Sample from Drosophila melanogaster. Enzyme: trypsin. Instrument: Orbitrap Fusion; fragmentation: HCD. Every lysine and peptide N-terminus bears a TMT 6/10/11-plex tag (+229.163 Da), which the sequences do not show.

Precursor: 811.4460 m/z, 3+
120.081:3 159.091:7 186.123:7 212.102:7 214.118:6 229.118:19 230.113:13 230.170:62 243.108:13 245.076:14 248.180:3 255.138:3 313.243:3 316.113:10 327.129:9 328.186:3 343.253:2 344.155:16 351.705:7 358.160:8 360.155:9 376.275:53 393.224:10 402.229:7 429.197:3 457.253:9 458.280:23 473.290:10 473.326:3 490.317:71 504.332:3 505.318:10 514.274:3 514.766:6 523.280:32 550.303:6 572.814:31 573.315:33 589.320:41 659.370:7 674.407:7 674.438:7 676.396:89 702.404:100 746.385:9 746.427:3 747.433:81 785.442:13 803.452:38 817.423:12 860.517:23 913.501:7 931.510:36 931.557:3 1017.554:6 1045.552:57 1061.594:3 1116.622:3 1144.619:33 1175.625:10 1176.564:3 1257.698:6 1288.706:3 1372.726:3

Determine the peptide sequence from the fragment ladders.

The precursor at m/z 811.4460, charge 3+, has a neutral mass of 2431.316 Da.

With water plus a proton (19.018) as the starting point, the y ladder from the C-terminus reads:
y1 376.275: +357.257 = K(+229.16)
y2 490.317: +114.042 = N
y3 676.396: +186.079 = W
y4 747.433: +71.037 = A
y5 860.517: +113.084 = L/I
y6 931.557: +71.040 = A
y8 1175.625: +244.068 = possibly D + E (order not shown)
y9 1288.706: +113.081 = L/I
Last y ion to whole peptide (MH+): 1143.62 = a stretch that the mass alone does not identify

b ladder, starting at 1.007 for a proton, read from the N-terminus:
b1 343.253: +342.246 = L/I with the terminal +229.16
b2 458.280: +115.027 = D
b3 589.320: +131.040 = M
b4 702.404: +113.084 = L/I
b5 803.452: +101.048 = T
b6 931.510: +128.058 = Q
b7 1045.552: +114.042 = N
b8 1144.619: +99.067 = V
b9 1257.698: +113.079 = L/I
b10 1372.726: +115.028 = D

b 1372.726 plus y 931.557 differs from the neutral mass plus two protons by 129.05 = E

Matched to LDMITQNVIDEAIAWNK, 2431.319 Da calc. Caveat: nothing in these steps tells L from I.

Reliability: near certain, 99%
Fragment assignments: 702.40 (b4) | 676.40 (y3) | 747.43 (y4) | 490.32 (y2) | 230.17 (intact tag) | 1045.55 (b7) | 376.28 (y1) | 589.32 (b3) | 803.45 (b5) | 931.51 (b6) | 1144.62 (b8) | 458.28 (b2) | 860.52 (y5) | 229.12 (int ID) | 344.16 (int TQN) | 245.08 (int DE) | 243.11 (int QN) | 785.44 (b5-H2O) | 230.11 (int TQ) | 473.29 (y2-NH3) | 316.11 (int DEA) | 1175.63 (y8) | 360.16 (int DMI) | 358.16 (int IDE) | 186.12 (int NV-CO) | 659.37 (y3-NH3) | 674.41 (a4) | 913.50 (b6-H2O) | 212.10 (int TQ-H2O) | 159.09 (imm. W) | 214.12 (int NV) | 1017.55 (a7) | 1257.70 (b9) | 1116.62 (a8) | 1288.71 (y9) | 931.56 (y6) | 429.20 (int IDEA) | 328.19 (int VID) | 1372.73 (b10) | 343.25 (b1)